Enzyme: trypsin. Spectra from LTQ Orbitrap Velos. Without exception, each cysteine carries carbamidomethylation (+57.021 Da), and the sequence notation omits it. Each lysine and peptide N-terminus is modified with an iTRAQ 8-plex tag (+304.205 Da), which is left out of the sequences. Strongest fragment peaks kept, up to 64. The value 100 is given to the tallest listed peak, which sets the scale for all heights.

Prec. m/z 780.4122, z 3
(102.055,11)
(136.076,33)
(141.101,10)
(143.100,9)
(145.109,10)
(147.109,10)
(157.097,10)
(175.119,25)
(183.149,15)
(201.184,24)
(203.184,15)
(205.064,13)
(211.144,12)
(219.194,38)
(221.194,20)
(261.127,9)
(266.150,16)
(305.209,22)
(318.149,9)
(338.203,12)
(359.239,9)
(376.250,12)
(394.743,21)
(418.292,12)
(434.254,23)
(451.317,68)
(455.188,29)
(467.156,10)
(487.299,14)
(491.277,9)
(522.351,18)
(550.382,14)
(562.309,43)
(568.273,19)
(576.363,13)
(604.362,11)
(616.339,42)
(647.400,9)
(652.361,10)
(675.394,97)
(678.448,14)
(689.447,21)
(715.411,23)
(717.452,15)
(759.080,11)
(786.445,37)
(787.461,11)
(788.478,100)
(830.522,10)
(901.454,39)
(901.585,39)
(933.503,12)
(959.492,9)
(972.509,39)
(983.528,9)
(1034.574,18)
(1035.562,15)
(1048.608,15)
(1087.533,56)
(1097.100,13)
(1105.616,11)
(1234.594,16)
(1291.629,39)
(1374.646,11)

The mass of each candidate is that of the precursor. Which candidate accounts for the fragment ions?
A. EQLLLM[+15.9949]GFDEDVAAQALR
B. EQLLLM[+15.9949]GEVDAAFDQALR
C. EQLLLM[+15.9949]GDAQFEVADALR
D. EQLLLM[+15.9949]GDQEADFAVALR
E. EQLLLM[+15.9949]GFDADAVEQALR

EQLLLM[+15.9949]GFDADAVEQALR, choice E. b and y ions that find a matching peak: 13 for A, 11 for B, 10 for C, 10 for D and 16 for E.

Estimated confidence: 99%
Explained peaks: [(102.055, "immonium E"), (175.119, "y1"), (205.064, "internal-M[+15.9949]G"), (261.127, "internal-LM[+15.9949]"), (305.209, "tag ion"), (318.149, "internal-LM[+15.9949]G"), (359.239, "y3"), (434.254, "b1"), (467.156, "internal-M[+15.9949]GFD"), (487.299, "y4"), (562.309, "b2"), (616.339, "y5"), (647.400, "a3"), (675.394, "b3"), (715.411, "y6"), (759.080, "precursor-CH4SO³⁺"), (786.445, "y7"), (788.478, "b4"), (972.509, "y9"), (1048.608, "b6"), (1087.533, "y10"), (1105.616, "b7"), (1234.594, "y11"), (1291.629, "y12")]